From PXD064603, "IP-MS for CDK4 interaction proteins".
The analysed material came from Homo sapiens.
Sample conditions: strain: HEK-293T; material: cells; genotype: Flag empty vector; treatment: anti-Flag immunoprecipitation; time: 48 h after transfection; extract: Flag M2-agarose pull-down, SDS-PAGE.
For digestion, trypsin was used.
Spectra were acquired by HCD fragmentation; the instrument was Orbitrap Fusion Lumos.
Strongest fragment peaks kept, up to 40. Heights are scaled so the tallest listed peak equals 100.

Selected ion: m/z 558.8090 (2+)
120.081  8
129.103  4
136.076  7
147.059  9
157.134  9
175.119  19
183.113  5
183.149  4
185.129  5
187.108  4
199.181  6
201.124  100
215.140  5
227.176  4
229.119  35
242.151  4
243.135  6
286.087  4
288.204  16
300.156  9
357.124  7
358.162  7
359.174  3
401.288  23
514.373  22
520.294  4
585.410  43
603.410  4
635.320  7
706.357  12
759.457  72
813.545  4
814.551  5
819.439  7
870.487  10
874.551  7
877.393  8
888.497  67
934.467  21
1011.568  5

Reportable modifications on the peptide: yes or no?
Yes. To be listed: propionamide on C4.

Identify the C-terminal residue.
R, arginine.

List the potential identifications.
DLEC[Propionamide]ALLLR
Certainty: fairly high
Runners-up: none close

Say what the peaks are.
{"201.124": "a2", "759.457": "y6", "888.497": "y7", "585.410": "y5", "229.119": "b2", "401.288": "y3", "514.373": "y4", "175.119": "y1", "288.204": "y2", "870.487": "y7-H2O", "157.134": "internal AL-CO", "358.162": "b3", "243.135": "internal LE", "199.181": "internal LL-CO", "215.140": "internal LE-CO", "185.129": "internal AL", "227.176": "internal LL", "359.174": "internal C[Propionamide]AL"}

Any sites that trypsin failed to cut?
No site was missed.